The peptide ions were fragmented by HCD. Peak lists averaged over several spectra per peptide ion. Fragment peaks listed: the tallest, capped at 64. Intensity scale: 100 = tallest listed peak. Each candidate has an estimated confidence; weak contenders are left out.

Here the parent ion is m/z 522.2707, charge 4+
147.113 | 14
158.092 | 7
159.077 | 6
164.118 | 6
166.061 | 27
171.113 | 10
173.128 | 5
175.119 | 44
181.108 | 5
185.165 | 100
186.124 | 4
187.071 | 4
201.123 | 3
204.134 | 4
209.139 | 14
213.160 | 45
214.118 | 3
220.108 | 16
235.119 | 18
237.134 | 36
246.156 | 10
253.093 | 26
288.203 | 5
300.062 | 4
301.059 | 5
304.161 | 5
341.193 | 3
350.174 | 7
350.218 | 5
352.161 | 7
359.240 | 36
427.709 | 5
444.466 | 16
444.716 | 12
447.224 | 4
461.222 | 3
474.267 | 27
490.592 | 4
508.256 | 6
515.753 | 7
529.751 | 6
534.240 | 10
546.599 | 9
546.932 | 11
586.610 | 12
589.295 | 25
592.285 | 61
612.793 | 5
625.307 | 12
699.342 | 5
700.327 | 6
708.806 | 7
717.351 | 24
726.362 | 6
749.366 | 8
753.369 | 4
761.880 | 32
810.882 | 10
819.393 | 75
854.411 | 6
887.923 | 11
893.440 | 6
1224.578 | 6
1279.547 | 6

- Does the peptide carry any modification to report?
  Yes, specifically carbamidomethylation on C10.

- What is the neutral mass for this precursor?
  2085.054 Da [(m/z − 1.00728) × 4].

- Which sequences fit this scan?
  * VLVHDAARPC(cam)LHQDDLAR, 99%

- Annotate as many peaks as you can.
  a(2) 185.165 | y(14) 2+ 819.393 | y(15) 3+ 592.285 | b(2) 213.160 | y(1) 175.119 | int(VH) 237.134 | y(3) 359.240 | y(13) 2+ 761.880 | y(4) 474.267 | int(HD) 253.093 | y(5) 589.295 | y(6) 717.351 | y(15) 4+ 444.466 | int(VH-CO) 209.139 | y(15) 4+ isotope 444.716 | y(16) 3+ 625.307 | y(14) 3+ isotope 546.932 | y(15) 2+ 887.923 | y(2) 246.156 | y(14)-NH3 2+ 810.882 | y(14) 3+ 546.599 | y(6)-H2O 2+ 350.174 | int(VHD) 352.161 | y(1)-NH3 158.092 | y(7) 854.411 | int(DA-CO) 159.077 | y(10) 1224.578 | y(12) 2+ 726.362 | y(13) 3+ 508.256 | y(6)-NH3 700.327 | y(7) 2+ 427.709 | y(10) 2+ 612.793 | y(6)-H2O 699.342 | int(LVH) 350.218 | int(DA) 187.071 | y(13)-NH3 2+ 753.369